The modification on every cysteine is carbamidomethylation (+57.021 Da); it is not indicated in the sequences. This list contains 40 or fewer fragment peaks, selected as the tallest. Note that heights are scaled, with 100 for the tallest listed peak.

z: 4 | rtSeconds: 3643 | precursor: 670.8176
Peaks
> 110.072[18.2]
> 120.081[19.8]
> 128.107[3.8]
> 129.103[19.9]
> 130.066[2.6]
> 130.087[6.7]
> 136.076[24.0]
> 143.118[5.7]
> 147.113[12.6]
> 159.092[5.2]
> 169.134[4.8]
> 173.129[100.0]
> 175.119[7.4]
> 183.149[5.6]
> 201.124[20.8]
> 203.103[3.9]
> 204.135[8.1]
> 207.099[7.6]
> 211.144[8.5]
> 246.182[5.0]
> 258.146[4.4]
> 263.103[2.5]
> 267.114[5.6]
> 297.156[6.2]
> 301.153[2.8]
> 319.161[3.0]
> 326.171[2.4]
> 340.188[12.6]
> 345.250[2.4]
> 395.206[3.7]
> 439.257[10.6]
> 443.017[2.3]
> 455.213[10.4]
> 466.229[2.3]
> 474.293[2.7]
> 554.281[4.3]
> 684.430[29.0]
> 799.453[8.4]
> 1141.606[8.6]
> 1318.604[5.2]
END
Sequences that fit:
- VSAHINEAETHELTSGMLMYFDGK	90%
Elemental formula: C116H178N30O39S2
Precursor mass error: +3.9 ppm
Backbone bonds with an ion: 7 of 23
Residues whose order the peaks leave open: V1-A3, I5-E12, L13-Y20
Peak assignments: 136.076 is immonium Y, 129.103 is y1-H2O, 120.081 is immonium F, 110.072 is immonium H, 147.113 is y1, 204.135 is y2, 130.087 is y1-NH3, 1318.604 is b12, 258.146 is b3, 395.206 is b4, 319.161 is y3, 301.153 is y3-H2O, 466.229 is y4

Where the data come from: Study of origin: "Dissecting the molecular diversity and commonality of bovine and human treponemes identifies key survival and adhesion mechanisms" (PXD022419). Conditions of this sample: material: cell pellet. Digest: trypsin. Instrument of acquisition: Q Exactive.